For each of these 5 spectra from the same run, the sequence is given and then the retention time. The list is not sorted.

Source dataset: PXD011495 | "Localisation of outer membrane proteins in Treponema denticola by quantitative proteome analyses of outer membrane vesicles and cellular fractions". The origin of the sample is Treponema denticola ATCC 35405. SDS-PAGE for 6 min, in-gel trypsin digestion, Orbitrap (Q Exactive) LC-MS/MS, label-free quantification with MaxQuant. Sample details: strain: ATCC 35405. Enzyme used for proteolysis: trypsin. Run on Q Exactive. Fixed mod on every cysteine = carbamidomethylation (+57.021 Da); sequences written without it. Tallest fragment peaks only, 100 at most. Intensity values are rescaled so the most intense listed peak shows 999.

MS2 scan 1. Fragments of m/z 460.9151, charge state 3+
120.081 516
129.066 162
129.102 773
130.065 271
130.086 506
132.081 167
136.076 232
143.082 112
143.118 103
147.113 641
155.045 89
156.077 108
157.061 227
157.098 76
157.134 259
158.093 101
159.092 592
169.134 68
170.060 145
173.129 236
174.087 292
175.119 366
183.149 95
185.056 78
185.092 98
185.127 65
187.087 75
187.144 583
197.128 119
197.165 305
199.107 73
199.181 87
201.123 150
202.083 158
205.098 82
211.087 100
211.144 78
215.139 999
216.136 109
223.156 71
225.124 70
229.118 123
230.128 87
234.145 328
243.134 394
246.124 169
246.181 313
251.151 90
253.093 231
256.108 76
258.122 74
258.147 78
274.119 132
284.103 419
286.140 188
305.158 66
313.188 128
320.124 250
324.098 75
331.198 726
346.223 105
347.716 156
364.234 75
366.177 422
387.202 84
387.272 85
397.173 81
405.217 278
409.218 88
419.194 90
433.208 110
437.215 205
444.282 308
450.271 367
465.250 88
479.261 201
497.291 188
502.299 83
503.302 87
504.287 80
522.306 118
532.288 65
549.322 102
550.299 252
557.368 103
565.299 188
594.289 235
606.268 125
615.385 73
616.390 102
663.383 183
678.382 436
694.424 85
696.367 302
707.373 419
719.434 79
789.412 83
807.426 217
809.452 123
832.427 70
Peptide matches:
1. NSWAIDHILPSK, probability 99%
Matched peaks:
m/z 147.113: y1
m/z 234.145: y2
m/z 331.198: y3
m/z 444.282: y4
m/z 557.368: y5
m/z 694.424: y6
m/z 347.716: y6++
m/z 809.452: y7
m/z 497.291: y9++
m/z 202.083: b2
m/z 129.102: y1-H2O
m/z 130.086: y1-NH3
m/z 216.136: y2-H2O
m/z 313.188: y3-H2O
m/z 157.098: y3-H2O++
m/z 185.056: b2-NH3
m/z 565.299: b10-H2O++
m/z 174.087: a2
m/z 364.234: int. HIL
m/z 366.177: int. IDH
m/z 437.215: int. AIDH
m/z 479.261: int. IDHI
m/z 159.092: imm(W)
Recorded at 64.2 min

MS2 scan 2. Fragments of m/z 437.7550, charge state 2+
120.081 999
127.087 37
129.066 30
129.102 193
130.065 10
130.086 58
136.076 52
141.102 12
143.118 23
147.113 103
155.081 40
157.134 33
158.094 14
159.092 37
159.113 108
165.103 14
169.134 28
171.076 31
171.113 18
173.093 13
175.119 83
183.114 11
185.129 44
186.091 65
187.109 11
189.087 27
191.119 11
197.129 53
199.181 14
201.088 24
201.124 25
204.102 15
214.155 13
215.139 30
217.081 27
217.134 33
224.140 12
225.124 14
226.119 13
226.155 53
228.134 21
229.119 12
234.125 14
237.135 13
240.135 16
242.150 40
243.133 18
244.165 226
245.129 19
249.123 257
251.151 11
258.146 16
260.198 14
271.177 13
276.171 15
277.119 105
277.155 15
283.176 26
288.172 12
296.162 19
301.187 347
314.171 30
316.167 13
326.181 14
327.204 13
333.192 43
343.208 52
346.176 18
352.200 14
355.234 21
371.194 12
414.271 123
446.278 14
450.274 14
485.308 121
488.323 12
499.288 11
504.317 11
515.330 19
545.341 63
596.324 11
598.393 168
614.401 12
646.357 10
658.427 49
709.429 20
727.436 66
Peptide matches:
1. FEIAIGPK, probability 99%
Matched peaks:
m/z 147.113: y1
m/z 244.165: y2
m/z 301.187: y3
m/z 414.271: y4
m/z 485.308: y5
m/z 598.393: y6
m/z 727.436: y7
m/z 277.119: b2
m/z 129.102: y1-H2O
m/z 130.086: y1-NH3
m/z 226.155: y2-H2O
m/z 283.176: y3-H2O
m/z 709.429: y7-H2O
m/z 249.123: a2
m/z 127.087: int. GP-CO
m/z 143.118: int. IG-CO
m/z 155.081: int. GP
m/z 157.134: int. IA-CO
m/z 171.113: int. IG
m/z 185.129: int. IA
m/z 215.139: int. EI-CO
m/z 225.124: int. EI-H2O
m/z 242.150: int. AIG
m/z 243.133: int. EI
m/z 296.162: int. EIA-H2O
m/z 314.171: int. EIA
m/z 355.234: int. IAIG
m/z 120.081: imm(F)
Recorded at 59.1 min

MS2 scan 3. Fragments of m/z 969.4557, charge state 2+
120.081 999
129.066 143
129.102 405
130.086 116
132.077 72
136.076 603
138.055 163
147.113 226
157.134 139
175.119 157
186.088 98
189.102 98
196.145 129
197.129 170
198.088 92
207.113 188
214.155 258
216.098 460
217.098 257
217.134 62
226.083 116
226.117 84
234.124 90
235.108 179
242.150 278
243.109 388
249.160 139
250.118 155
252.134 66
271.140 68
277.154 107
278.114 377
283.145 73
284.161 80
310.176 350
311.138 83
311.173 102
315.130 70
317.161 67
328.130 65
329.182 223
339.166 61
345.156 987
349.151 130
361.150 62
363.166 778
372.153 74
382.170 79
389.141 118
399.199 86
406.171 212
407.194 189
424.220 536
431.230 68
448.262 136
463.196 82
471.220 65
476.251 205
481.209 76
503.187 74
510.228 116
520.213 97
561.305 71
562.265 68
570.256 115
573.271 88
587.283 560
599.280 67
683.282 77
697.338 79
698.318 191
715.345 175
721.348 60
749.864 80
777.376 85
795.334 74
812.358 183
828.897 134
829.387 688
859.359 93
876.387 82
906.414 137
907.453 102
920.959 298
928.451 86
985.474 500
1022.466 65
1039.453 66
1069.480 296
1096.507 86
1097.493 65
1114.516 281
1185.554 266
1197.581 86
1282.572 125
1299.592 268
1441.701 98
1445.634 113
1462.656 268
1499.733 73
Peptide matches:
1. FSQIYNAEGVNQYNYK, probability 99%
Matched peaks:
m/z 147.113: y1
m/z 310.176: y2
m/z 424.220: y3
m/z 587.283: y4
m/z 715.345: y5
m/z 829.387: y6
m/z 928.451: y7
m/z 985.474: y8
m/z 1114.516: y9
m/z 1185.554: y10
m/z 1299.592: y11
m/z 1462.656: y12
m/z 235.108: b2
m/z 363.166: b3
m/z 476.251: b4
m/z 129.102: y1-H2O
m/z 130.086: y1-NH3
m/z 407.194: y3-NH3
m/z 570.256: y4-NH3
m/z 698.318: y5-NH3
m/z 812.358: y6-NH3
m/z 1096.507: y9-H2O
m/z 1097.493: y9-NH3
m/z 1282.572: y11-NH3
m/z 1445.634: y12-NH3
m/z 217.098: b2-H2O
m/z 345.156: b3-H2O
m/z 207.113: a2
m/z 186.088: int. NA
m/z 198.088: int. SQ-H2O
m/z 214.155: int. QI-CO
m/z 216.098: int. SQ
m/z 242.150: int. QI
m/z 243.109: int. NQ
m/z 249.160: int. IY-CO
m/z 250.118: int. YN-CO
m/z 271.140: int. GVN
m/z 277.154: int. IY
m/z 278.114: int. YN
m/z 311.173: int. SQI-H2O
m/z 315.130: int. NAE
m/z 329.182: int. SQI
m/z 349.151: int. YNA
m/z 372.153: int. NAEG
m/z 399.199: int. GVNQ
m/z 406.171: int. NQY
m/z 520.213: int. NQYN
m/z 120.081: imm(F)
m/z 136.076: imm(Y)
Recorded at 55.9 min

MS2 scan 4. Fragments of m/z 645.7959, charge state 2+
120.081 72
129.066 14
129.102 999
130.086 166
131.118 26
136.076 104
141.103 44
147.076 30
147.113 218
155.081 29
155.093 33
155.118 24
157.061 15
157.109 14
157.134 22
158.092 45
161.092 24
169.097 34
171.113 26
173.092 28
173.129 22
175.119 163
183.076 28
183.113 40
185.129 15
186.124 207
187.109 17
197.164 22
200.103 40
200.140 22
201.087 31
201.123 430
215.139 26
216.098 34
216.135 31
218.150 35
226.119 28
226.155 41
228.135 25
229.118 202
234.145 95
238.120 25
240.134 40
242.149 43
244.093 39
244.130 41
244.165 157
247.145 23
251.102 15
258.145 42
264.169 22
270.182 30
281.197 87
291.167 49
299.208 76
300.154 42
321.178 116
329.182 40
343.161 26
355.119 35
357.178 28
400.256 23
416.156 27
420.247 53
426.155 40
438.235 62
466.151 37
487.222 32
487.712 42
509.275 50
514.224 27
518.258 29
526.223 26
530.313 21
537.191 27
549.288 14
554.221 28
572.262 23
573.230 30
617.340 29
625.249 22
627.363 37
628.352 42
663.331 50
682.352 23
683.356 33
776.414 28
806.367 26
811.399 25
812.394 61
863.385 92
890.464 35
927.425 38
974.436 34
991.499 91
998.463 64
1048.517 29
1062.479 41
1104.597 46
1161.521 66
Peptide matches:
1. DLAQGCHAFGSK, probability 99%
Matched peaks:
m/z 147.113: y1
m/z 234.145: y2
m/z 291.167: y3
m/z 438.235: y4
m/z 509.275: y5
m/z 806.367: y7
m/z 863.385: y8
m/z 1062.479: y10
m/z 229.118: b2
m/z 300.154: b3
m/z 129.102: y1-H2O
m/z 130.086: y1-NH3
m/z 216.135: y2-H2O
m/z 487.222: y9-H2O++
m/z 487.712: y9-NH3++
m/z 201.123: a2
m/z 355.119: int. GCH
m/z 426.155: int. GCHA
m/z 120.081: imm(F)
Recorded at 31.7 min

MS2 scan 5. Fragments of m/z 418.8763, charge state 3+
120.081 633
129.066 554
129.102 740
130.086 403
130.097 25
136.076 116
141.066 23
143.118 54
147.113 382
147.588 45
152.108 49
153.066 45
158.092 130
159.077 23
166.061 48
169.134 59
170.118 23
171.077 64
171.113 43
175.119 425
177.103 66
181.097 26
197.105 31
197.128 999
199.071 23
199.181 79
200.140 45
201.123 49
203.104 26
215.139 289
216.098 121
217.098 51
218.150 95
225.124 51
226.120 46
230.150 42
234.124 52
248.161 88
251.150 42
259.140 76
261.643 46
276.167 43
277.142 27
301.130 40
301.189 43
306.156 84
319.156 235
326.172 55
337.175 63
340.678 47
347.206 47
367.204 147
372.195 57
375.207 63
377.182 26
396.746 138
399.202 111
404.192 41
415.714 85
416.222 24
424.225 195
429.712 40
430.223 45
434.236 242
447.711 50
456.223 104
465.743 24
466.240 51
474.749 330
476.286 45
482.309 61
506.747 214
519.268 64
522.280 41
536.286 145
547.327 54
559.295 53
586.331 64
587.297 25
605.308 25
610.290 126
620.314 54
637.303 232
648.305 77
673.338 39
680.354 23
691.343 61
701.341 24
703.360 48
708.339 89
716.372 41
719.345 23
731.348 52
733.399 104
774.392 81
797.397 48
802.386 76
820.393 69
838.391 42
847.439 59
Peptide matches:
1. EITNFREM[+15.9949]AK, probability 99%
Matched peaks:
m/z 147.113: y1
m/z 218.150: y2
m/z 797.397: y6
m/z 399.202: y6++
m/z 456.223: y7++
m/z 506.747: y8++
m/z 129.102: y1-H2O
m/z 130.086: y1-NH3
m/z 200.140: y2-H2O
m/z 201.123: y2-NH3
m/z 301.189: y3-CH4SO
m/z 586.331: y5-CH4SO
m/z 733.399: y6-CH4SO
m/z 367.204: y6-CH4SO++
m/z 847.439: y7-CH4SO
m/z 424.225: y7-CH4SO++
m/z 447.711: y7-NH3++
m/z 474.749: y8-CH4SO++
m/z 225.124: b2-H2O
m/z 326.172: b3-H2O
m/z 372.195: b6-H2O++
m/z 215.139: a2
m/z 519.268: int. TNFR
m/z 120.081: imm(F)
Probably mixed in: HRVEDALSATR, 3+, precursor 418.89. Ions: y1 175.119, y2 276.167, y3 347.206, y4 434.236, b4 522.280, b5 637.303, b6 708.339
Recorded at 29.1 min